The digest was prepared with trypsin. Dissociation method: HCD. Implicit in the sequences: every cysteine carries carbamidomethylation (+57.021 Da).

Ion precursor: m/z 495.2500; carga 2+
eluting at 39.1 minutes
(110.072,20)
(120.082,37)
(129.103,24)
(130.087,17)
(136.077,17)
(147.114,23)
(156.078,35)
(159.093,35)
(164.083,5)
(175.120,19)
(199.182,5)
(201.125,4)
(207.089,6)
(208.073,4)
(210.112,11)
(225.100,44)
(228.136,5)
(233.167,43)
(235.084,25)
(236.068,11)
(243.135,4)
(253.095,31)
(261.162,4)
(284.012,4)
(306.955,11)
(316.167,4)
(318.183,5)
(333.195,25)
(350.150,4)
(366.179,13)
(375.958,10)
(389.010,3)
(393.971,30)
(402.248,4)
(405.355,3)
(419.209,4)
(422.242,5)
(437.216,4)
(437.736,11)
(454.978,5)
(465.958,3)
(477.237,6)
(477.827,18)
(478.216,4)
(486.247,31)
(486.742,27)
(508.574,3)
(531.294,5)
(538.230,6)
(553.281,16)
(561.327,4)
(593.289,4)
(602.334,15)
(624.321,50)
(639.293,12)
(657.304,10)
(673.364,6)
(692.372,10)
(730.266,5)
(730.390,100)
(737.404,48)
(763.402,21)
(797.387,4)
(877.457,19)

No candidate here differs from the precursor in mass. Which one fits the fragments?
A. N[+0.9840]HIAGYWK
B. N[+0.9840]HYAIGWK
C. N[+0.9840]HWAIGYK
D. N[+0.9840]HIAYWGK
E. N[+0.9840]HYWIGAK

A
Matches among the b and y ions: 10 for A, 6 for B, 4 for C, 8 for D and 4 for E.

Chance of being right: 99%
Assigned peaks:
y1 147.114
y2 333.195
y4 553.281
y5 624.321
y6 737.404
y7^2+ 437.736
b2 253.095
b3 366.179
b4 437.216
b6 657.304
y1-18 129.103
y1-17 130.087
y2-17 316.167
b2-18 235.084
b2-17 236.068
b4-18 419.209
b6-18 639.293
a2 225.100
p-18^2+ 486.247
internal YW 350.150
internal AGYW 478.216
H immonium 110.072
Y immonium 136.077
W immonium 159.093